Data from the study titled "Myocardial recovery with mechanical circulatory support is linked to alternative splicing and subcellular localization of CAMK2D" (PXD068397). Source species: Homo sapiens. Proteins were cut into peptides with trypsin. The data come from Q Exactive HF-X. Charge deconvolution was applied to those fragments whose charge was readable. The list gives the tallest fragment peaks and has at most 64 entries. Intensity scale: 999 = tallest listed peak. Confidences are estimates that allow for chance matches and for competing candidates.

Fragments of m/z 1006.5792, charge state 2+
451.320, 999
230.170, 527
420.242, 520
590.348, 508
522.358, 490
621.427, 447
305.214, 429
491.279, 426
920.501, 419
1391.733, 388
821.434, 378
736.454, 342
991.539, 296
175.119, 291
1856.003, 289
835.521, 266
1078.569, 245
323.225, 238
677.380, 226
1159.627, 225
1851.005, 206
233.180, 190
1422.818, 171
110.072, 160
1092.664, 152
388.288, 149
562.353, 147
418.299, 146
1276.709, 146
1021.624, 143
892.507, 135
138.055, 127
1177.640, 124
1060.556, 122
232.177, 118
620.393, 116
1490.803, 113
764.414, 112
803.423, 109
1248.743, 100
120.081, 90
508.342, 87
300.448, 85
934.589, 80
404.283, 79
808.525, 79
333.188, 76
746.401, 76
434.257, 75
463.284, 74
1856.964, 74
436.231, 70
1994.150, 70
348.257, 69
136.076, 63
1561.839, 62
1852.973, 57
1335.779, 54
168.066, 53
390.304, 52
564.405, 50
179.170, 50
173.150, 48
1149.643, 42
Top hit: (tmtpro)-DAVSSGVASVVDVAK(tmtpro)
Match confidence: almost certain, 99%
Close rivals: none in contention
Modified residues: a TMTpro tag on the N-terminus and a TMTpro tag on K15 | Calculated monoisotopic mass: 2011.1447 Da | Precursor error: -0.4 ppm | Intensity explained: 69% | Cleavages seen: 14 of 14 | Protein match: Perilipin-4 (PLIN4, Q96Q06) | Residues: 104-118 | Residues the ladder does not order: none
Peak identities: 305.214 (tag ion), 420.242 (b1), 451.320 (y1), 463.284 (a2), 491.279 (b2), 522.358 (y2), 562.353 (a3), 590.348 (b3), 621.427 (y3), 677.380 (b4), 736.454 (y4), 746.401 (b5-H2O), 764.414 (b5), 803.423 (b6-H2O), 821.434 (b6), 835.521 (y5), 892.507 (a7), 920.501 (b7), 934.589 (y6), 991.539 (b8), 1021.624 (y7), 1060.556 (b9-H2O), 1078.569 (b9), 1092.664 (y8), 1149.643 (a10), 1159.627 (b10-H2O), 1177.640 (b10), 1248.743 (y10), 1276.709 (b11), 1335.779 (y11), 1391.733 (b12), 1422.818 (y12), 1490.803 (b13), 1561.839 (b14)